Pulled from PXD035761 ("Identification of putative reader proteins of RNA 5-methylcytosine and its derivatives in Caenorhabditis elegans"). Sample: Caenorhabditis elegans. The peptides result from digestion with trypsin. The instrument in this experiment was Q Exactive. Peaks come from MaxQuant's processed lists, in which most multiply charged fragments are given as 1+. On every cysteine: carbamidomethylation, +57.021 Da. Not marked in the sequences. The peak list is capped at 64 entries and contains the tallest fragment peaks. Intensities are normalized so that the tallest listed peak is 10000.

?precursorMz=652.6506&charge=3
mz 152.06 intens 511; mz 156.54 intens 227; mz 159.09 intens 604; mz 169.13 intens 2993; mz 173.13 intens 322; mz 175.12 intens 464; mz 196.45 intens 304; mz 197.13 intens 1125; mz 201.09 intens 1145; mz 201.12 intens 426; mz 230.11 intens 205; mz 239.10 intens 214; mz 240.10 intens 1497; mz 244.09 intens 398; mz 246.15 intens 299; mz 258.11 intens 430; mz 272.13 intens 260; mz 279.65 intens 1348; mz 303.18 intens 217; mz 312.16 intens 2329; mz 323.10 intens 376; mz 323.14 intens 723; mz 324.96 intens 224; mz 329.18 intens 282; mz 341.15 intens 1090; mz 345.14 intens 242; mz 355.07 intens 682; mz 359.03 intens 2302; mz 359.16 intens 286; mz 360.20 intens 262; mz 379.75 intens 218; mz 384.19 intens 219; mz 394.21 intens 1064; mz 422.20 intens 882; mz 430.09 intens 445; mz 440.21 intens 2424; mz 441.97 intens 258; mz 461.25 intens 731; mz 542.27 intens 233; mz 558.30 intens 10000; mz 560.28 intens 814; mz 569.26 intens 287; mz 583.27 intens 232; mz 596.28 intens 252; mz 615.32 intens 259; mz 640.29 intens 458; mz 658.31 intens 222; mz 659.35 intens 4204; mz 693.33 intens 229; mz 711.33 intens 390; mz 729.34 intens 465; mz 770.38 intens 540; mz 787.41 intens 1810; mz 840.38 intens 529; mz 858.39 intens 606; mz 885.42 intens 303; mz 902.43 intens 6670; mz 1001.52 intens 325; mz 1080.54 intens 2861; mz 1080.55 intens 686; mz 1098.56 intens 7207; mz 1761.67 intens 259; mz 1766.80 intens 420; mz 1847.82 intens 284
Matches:
- EQTVEAAEPVDQTPTGQR, 0.99
Modifications: none
Chemical formula: C80H130N24O33
Share of listed intensity explained: 82%
Cleavages seen: 13 of 17
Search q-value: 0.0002
Organism: Caenorhabditis elegans
Residues the ladder does not order: E1-Q2, V4-A6, P9-V10
Peak identities:
  169.13 PV-CO internal
  173.13 TV-CO internal
  175.12 y1
  197.13 PV internal
  201.09 EA internal
  201.12 TV internal
  230.11 a2
  240.10 b2-H2O
  244.09 DQ internal
  258.11 b2
  272.13 EAA internal
  279.65 y5²⁺
  303.18 y2
  312.16 PVD internal
  329.18 QTV internal
  341.15 b3-H2O
  345.14 DQT internal
  359.16 b3
  360.20 y3
  384.19 PTGQ internal
  394.21 y7²⁺
  440.21 b4-H2O
  461.25 y4
  558.30 y5
  569.26 b5-H2O
  640.29 b6-H2O
  658.31 b6
  659.35 y6
  711.33 b7-H2O
  729.34 b7
  770.38 y7-NH3
  787.41 y7
  840.38 b8-H2O
  858.39 b8
  885.42 y8-NH3
  902.43 y8
  1080.54 y10-H2O
  1098.56 y10